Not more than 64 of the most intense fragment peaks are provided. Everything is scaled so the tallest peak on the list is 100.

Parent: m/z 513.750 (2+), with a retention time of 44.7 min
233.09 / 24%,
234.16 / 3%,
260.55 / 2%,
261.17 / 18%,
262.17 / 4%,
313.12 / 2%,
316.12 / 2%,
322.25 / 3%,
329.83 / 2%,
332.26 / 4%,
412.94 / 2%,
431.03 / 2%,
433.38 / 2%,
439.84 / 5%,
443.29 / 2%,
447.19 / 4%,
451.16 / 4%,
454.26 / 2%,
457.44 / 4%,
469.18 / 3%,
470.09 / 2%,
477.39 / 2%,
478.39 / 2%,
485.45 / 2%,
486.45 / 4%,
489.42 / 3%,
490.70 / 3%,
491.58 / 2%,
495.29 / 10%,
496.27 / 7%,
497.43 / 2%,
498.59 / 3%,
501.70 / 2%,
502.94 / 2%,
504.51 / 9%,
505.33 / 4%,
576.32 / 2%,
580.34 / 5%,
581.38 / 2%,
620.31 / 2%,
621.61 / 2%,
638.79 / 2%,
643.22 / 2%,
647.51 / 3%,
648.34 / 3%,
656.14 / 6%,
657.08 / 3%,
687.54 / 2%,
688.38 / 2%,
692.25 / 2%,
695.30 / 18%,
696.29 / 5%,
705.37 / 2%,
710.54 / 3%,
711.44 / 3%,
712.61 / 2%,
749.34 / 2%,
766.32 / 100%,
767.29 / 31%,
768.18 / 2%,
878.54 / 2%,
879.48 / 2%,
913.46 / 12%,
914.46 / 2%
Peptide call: IFADEEFR - 99%
Modifications: none
Chemical formula: C47H67N11O15
Theoretical neutral mass: 1025.4818 Da
Explained intensity: 66%
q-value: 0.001
Precursor neutral mass: 1025.485 Da
Labelled peaks:
233.09 / 24% a2,
234.16 / 3% n/a,
260.55 / 2% n/a,
261.17 / 18% b2,
262.17 / 4% n/a,
313.12 / 2% n/a,
316.12 / 2% n/a,
322.25 / 3% y2,
329.83 / 2% n/a,
332.26 / 4% b3,
412.94 / 2% n/a,
431.03 / 2% n/a,
433.38 / 2% n/a,
439.84 / 5% n/a,
443.29 / 2% n/a,
447.19 / 4% b4,
451.16 / 4% y3,
454.26 / 2% n/a,
457.44 / 4% n/a,
469.18 / 3% n/a,
470.09 / 2% n/a,
477.39 / 2% n/a,
478.39 / 2% n/a,
485.45 / 2% n/a,
486.45 / 4% n/a,
489.42 / 3% n/a,
490.70 / 3% n/a,
491.58 / 2% n/a,
495.29 / 10% n/a,
496.27 / 7% n/a,
497.43 / 2% n/a,
498.59 / 3% n/a,
501.70 / 2% n/a,
502.94 / 2% n/a,
504.51 / 9% p-H2O(2+),
505.33 / 4% n/a,
576.32 / 2% b5,
580.34 / 5% y4,
581.38 / 2% y4 isotope,
620.31 / 2% n/a,
621.61 / 2% n/a,
638.79 / 2% n/a,
643.22 / 2% n/a,
647.51 / 3% n/a,
648.34 / 3% n/a,
656.14 / 6% n/a,
657.08 / 3% n/a,
687.54 / 2% n/a,
688.38 / 2% n/a,
692.25 / 2% n/a,
695.30 / 18% y5,
696.29 / 5% y5 isotope,
705.37 / 2% b6,
710.54 / 3% n/a,
711.44 / 3% n/a,
712.61 / 2% n/a,
749.34 / 2% y6-NH3,
766.32 / 100% y6,
767.29 / 31% y6 isotope,
768.18 / 2% n/a,
878.54 / 2% n/a,
879.48 / 2% n/a,
913.46 / 12% y7,
914.46 / 2% y7 isotope

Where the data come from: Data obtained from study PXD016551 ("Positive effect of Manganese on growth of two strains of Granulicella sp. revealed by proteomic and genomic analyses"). Sample source (organism): Granulicella sp. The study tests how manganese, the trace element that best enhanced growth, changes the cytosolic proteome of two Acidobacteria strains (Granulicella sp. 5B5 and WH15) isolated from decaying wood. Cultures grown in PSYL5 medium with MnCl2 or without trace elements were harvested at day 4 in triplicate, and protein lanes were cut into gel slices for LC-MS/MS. The sample: strain: 5B5; genome: CP046444; material: cells (cytosolic protein extract); time: day 4 of growth; medium: PSYL5 medium. Proteins were proteolysed with trypsin. Tandem mass spectra were obtained on LTQ Orbitrap Velos by means of CID fragmentation. Fragments were measured at unit resolution, so match them within 0.5 m/z.